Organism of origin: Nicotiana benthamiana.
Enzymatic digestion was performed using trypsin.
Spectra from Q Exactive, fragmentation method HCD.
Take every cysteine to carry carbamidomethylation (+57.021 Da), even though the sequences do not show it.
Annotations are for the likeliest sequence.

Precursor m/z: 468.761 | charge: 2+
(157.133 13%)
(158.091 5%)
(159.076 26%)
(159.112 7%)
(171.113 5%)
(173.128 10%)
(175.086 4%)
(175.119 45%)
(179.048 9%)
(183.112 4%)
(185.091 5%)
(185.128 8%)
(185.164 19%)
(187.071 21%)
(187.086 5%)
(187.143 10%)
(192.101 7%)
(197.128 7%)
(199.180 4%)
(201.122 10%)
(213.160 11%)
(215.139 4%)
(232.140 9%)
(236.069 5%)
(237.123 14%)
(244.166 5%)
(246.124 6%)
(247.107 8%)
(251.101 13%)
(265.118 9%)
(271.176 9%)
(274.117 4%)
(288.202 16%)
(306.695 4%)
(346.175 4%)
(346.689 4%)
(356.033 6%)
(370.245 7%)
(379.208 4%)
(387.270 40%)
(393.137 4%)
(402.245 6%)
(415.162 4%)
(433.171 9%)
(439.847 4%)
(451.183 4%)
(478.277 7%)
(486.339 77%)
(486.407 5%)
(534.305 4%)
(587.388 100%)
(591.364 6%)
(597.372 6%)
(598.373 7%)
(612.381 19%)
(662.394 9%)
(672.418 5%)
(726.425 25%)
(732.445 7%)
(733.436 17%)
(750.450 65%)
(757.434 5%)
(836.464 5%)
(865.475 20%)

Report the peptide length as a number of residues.
8 residues.

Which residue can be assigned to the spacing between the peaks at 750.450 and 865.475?
Gap: 115.025 | Match: aspartate (D) | Residue mass: 115.027

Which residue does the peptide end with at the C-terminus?
R, arginine.

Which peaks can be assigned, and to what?
- 175.119: y1
- 288.202: y2
- 387.270: y3
- 486.339: y4
- 587.388: y5
- 750.450: y6
- 865.475: y7
- 187.071: b2
- 451.183: b4
- 158.091: y1-NH3
- 271.176: y2-NH3
- 370.245: y3-NH3
- 732.445: y6-H2O
- 433.171: b4-H2O
- 159.076: a2
- 173.128: int(TV-CO)
- 183.112: int(TV-H2O)
- 185.164: int(VL-CO)
- 201.122: int(TV)
- 213.160: int(VL)
- 237.123: int(YT-CO)
- 247.107: int(YT-H2O)
- 265.118: int(YT)

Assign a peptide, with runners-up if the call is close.
ADYTVVLR
Confidence: 99%
Lower-ranked matches: none

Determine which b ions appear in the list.
b2 and b4.

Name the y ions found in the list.
y1, y2, y3, y4, y5, y6 and y7.

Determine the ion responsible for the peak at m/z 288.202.
The peak at m/z 288.202 belongs to y2, i.e. the last 2 residues (LR), charge 1+.

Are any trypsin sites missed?
The peptide contains none.